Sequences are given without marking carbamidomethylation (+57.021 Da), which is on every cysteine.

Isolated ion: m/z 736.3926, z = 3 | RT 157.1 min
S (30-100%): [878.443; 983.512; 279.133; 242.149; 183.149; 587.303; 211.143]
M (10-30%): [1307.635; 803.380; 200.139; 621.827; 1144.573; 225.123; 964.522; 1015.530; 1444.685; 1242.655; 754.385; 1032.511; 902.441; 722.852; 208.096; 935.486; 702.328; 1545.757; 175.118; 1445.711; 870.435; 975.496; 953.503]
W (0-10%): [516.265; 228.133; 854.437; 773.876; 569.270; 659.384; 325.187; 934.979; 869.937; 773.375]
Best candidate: LQPLPLTHYELVTDAFGHR - confident, 99%
Modified residues: none
Formula: C102H155N27O28
Theoretical neutral mass: 2206.1535 Da
Protein: RNA-binding protein 15 (RBM15, Q96T37)
Protein's organism: Homo sapiens
Precursor neutral mass: 2206.156 Da
Matched peaks:
ion	m/z
y1	175.118
int PL-CO	183.149
int PL	211.143
b2-NH3	225.123
b2	242.149
y4	516.265
y5	587.303
int PLPLTH	659.384
y6	702.328
y12 2+	722.852
y13 2+	773.375
y13 2+ isotope	773.876
y7	803.380
y15-NH3 2+	869.937
y15-NH3 2+ isotope	870.435
y15 2+	878.443
y8	902.441
y16 2+	934.979
y16 2+ isotope	935.486
y17 2+	983.512
y9	1015.530
y10	1144.573
y11	1307.635
y12	1444.685
Further peaks fit a co-eluting peptide: NLPLGWDGKPIPY [z=2] - b2 228.133, y2 279.133, b3 325.187, y8 975.496, y9 1032.511, y11 1242.655

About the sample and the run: Material from Homo sapiens was analysed. Sample details: strain: K562; treatment: none (nuclear proteome); extract: nuclear extract, FASP digest; method: label-free, SAX fractionation; fraction: SAX pH 5. Fragmentation technique: HCD.